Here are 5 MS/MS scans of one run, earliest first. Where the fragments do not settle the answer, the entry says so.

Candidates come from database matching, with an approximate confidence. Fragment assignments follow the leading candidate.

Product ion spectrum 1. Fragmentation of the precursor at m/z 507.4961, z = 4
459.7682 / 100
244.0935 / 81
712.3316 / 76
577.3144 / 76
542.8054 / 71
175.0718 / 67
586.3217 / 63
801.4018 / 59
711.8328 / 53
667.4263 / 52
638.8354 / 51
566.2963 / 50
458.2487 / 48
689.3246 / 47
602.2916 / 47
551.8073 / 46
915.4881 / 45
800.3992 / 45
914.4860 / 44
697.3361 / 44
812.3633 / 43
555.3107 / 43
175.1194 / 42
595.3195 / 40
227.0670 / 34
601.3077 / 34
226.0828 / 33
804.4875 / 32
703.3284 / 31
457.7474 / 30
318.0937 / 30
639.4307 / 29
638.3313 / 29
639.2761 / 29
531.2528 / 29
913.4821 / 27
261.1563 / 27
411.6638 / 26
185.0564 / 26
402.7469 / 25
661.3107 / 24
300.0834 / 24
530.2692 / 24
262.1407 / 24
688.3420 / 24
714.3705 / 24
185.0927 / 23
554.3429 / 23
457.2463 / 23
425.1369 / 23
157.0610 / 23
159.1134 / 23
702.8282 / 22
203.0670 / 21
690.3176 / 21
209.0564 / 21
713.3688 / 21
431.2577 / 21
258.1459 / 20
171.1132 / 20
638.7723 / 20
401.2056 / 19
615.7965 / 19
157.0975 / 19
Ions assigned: y(1) +R (175.1194) | y(5) (531.2528) | y(6) +A (602.2916) | y(7) +S (689.3246) | b(5) (554.3429) | b(6) +L (667.4263) | b(7) +H (804.4875) | b(7)++ (402.7469) | b(8)++ +G (431.2577) | b(9)++ +G (459.7682) | b(11)++ +PS (551.8073) | b(11)-H2O++ (542.8054) | b(12)-H2O++ (586.3217) | b(13)-NH3++ (661.3107) | a(6) (639.4307)
Matches:
- RVLGQLHGGPSSC[+45.9877]SATGTN[-17.0265]R, probability 35%

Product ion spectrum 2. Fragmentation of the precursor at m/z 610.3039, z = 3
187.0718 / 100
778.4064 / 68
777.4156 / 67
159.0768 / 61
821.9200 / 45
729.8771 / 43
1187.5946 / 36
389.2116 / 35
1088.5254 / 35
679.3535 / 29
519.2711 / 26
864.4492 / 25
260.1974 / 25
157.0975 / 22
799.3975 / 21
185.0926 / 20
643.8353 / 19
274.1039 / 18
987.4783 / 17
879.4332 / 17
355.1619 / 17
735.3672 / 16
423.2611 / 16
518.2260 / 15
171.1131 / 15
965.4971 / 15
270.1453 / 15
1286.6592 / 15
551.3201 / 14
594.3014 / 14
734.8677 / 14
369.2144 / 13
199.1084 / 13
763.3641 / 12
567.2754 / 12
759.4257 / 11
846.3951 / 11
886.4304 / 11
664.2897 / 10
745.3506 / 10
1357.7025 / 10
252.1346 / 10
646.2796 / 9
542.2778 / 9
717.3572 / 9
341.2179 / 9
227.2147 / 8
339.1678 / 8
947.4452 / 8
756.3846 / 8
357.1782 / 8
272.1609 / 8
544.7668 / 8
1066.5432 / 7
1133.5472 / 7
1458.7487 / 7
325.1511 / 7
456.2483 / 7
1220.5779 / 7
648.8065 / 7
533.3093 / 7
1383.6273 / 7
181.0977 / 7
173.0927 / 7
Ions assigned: y(2) +IK (260.1974) | y(3) +Y (423.2611) | y(4) +Q (551.3201) | y(6) +PE[Cation:Na] (799.3975) | y(7) +S (886.4304) | y(8) +T (987.4783) | y(9) +T (1088.5254) | y(9)++ (544.7668) | y(10) +V (1187.5946) | y(10)++ (594.3014) | y(11) +V (1286.6592) | y(11)++ (643.8353) | y(12) +A (1357.7025) | y(12)++ (679.3535) | y(13) +T (1458.7487) | y(13)++ (729.8771) | y(14)++ +P (778.4064) | y(14)+++ (519.2711) | y(15)++ +S (821.9200) | y(16)++ +D (879.4332) | b(2) +AD (187.0718) | b(3) +S (274.1039) | y(4)-H2O (533.3093) | a(2) (159.0768) | int. SP-CO (157.0975) | int. AV (171.1131) | int. TA (173.0927) | int. PT-H2O (181.0977) | int. SP (185.0926) | int. PT (199.1084) | int. PTA-H2O (252.1346) | int. PTA (270.1453) | int. TAV (272.1609) | int. SPTA (357.1782) | int. PTAV (369.2144)
Matches:
- ADSPTAVVTTSPEQYIK plus a sodium ion in place of a proton (+21.982 Da), site not determined, probability 90%
Protein: Eukaryotic translation initiation factor 4E family member 1c isoform X1 (eif4e1c, A0AC58H109)

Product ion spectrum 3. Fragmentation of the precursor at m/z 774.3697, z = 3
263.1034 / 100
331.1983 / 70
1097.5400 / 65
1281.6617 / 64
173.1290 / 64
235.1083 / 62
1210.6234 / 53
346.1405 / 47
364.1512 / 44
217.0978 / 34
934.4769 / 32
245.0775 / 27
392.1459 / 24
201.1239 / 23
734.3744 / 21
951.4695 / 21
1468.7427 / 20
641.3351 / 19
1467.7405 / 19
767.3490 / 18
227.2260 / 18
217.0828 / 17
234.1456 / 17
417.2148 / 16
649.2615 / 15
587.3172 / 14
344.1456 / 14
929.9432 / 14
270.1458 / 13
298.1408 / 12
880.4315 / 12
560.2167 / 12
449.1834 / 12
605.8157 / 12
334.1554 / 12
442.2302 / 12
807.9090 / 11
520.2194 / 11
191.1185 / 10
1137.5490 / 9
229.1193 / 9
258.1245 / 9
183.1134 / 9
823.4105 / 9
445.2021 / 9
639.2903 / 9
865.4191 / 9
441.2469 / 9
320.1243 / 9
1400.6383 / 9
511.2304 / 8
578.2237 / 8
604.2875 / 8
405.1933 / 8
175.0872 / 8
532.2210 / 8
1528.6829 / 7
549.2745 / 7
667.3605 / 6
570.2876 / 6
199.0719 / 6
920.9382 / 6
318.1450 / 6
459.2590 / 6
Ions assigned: y(2) +SK (234.1456) | y(3) +P (331.1983) | y(4) +Q (459.2590) | y(5) +Q (587.3172) | y(8) +N[Ammonia-loss]HI (934.4769) | y(9) +Y (1097.5400) | y(9)++ (549.2745) | y(10) +L (1210.6234) | y(10)++ (605.8157) | y(11) +A (1281.6617) | y(11)++ (641.3351) | y(12) +W (1467.7405) | y(12)++ (734.3744) | y(13)++ +F (807.9090) | y(14)++ +D (865.4191) | y(15)++ +E (929.9432) | b(2) +FD (263.1034) | b(3) +T (364.1512) | y(4)-H2O (441.2469) | y(4)-NH3 (442.2302) | y(5)-NH3 (570.2876) | y(15)-H2O++ (920.9382) | b(3)-H2O (346.1405) | a(2) (235.1083) | int. TV-CO (173.1290) | int. TV-H2O (183.1134) | int. DT-H2O (199.0719) | int. TV (201.1239) | int. DT (217.0828) | int. VE (229.1193) | int. ED (245.0775) | int. WA (258.1245) | int. FW (334.1554) | int. VED (344.1456) | int. EDF (392.1459) | int. FWA (405.1933) | int. DFW (449.1834) | int. LYN[Ammonia-loss]H (511.2304) | int. DFWA (520.2194) | int. EDFW (578.2237) | y(12) isotope (1468.7427)
Matches:
- FDTVEDFWALYN[Ammonia-loss]HIQQPSK, probability 70%

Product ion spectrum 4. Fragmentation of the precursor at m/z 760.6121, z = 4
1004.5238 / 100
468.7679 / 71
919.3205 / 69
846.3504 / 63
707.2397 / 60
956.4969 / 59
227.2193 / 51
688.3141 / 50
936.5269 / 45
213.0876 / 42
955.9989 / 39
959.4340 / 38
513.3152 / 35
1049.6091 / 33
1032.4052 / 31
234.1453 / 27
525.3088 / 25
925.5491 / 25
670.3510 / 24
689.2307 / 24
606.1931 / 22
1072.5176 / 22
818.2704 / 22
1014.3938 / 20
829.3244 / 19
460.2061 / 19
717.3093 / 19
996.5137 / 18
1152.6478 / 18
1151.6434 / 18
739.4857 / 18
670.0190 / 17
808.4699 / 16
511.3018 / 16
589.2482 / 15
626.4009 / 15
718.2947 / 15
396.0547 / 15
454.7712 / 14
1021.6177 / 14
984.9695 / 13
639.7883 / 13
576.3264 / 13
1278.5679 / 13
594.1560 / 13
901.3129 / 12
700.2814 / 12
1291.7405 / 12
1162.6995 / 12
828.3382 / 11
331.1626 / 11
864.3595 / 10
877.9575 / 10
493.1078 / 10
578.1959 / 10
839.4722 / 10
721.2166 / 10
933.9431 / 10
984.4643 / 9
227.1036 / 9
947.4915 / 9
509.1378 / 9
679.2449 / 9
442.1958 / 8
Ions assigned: y(2) +SK (234.1453) | y(3) +D[-18.0106] (331.1626) | y(4) +E (460.2061) | y(5) +E (589.2482) | y(6) +Q (717.3093) | y(7) +E (846.3504) | y(8) +I (959.4340) | y(9) +I (1072.5176) | y(15)++ (877.9575) | y(17)++ +GV (955.9989) | y(18)++ +P (1004.5238) | y(18)+++ (670.0190) | b(5) (594.1560) | b(6) +L (707.2397) | b(8) +PD (919.3205) | b(9) +I (1032.4052) | b(18)++ (984.4643) | y(4)-H2O (442.1958) | y(6)-NH3 (700.2814) | y(7)-H2O (828.3382) | y(7)-NH3 (829.3244) | y(17)-NH3++ (947.4915) | b(6)-H2O (689.2307) | b(8)-H2O (901.3129) | b(9)-H2O (1014.3938) | a(6) (679.2449) | int. PD (213.0876) | int. PC[+45.9877]C[+45.9877] (396.0547) | int. PPC[+45.9877]C[+45.9877] (493.1078) | int. PC[+45.9877]C[+45.9877]L (509.1378) | int. PGVTR (511.3018) | int. PPC[+45.9877]C[+45.9877]L (606.1931) | int. PC[+45.9877]C[+45.9877]LPD (721.2166) | y(18)+++ isotope (670.3510) | y(17)++ isotope (956.4969) | b(18)++ isotope (984.9695)
Matches:
- TPPC[+45.9877]C[+45.9877]LPDIPGVTRPSLQIIEQEED[-18.0106]SK, probability 25%
- TPPC[+45.9877]C[+45.9877]LPDIPGVTRPSLQIIEQEE[-18.0106]DSK, probability 10%
Same sequence; the site is what is uncertain.

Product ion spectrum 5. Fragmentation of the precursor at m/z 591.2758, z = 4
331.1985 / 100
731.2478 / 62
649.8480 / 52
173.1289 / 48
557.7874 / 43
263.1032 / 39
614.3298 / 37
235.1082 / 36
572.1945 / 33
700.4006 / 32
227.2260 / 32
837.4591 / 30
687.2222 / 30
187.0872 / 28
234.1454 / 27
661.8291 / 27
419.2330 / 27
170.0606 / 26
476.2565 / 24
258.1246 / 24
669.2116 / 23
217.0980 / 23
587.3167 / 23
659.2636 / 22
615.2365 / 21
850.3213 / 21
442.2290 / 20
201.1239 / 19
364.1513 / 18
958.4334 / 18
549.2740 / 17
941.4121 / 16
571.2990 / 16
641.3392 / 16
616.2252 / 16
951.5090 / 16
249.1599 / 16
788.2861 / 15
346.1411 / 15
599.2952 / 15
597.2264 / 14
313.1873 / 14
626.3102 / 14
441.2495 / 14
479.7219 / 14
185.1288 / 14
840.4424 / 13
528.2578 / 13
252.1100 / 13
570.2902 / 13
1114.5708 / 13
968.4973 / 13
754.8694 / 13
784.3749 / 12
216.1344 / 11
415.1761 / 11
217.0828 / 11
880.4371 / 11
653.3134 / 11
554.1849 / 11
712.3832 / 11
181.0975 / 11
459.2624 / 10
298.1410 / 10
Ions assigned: y(2) +SK (234.1454) | y(3) +P (331.1985) | y(4) +Q (459.2624) | y(5) +Q (587.3167) | y(6) +I (700.4006) | y(7) +H (837.4591) | y(7)++ (419.2330) | y(8) +N (951.5090) | y(8)++ (476.2565) | y(9) +Y (1114.5708) | y(9)++ (557.7874) | y(10)++ +L (614.3298) | y(11)++ +A (649.8480) | b(2) +FD (263.1032) | b(3) +T (364.1513) | b(5) +VE[Cation:Al] (616.2252) | b(6) +D (731.2478) | y(2)-H2O (216.1344) | y(3)-H2O (313.1873) | y(4)-H2O (441.2495) | y(4)-NH3 (442.2290) | y(5)-NH3 (570.2902) | y(9)-NH3++ (549.2740) | y(11)-NH3++ (641.3392) | b(3)-H2O (346.1411) | a(2) (235.1082) | int. TV-CO (173.1289) | int. AL (185.1288) | int. TV (201.1239) | int. DT (217.0828) | int. NH (252.1100) | int. WA (258.1246) | int. YNH (415.1761) | int. LYNH (528.2578)
Matches:
- FDTVEDFWALYNHIQQPSK, carrying an aluminium ion in place of three protons (+23.958 Da) at an undetermined site, probability 90%
Protein: Eukaryotic translation initiation factor 4E family member 1c isoform X1 (eif4e1c, A0AC58H109)

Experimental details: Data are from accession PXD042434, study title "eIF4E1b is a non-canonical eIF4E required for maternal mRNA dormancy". Sample: Danio rerio. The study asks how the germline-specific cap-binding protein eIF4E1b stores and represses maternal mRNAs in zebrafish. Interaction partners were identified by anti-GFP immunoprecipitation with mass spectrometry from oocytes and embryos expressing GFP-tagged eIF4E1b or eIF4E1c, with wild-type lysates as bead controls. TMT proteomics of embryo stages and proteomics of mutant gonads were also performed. Proteolytic enzyme: trypsin. Dissociation method: HCD.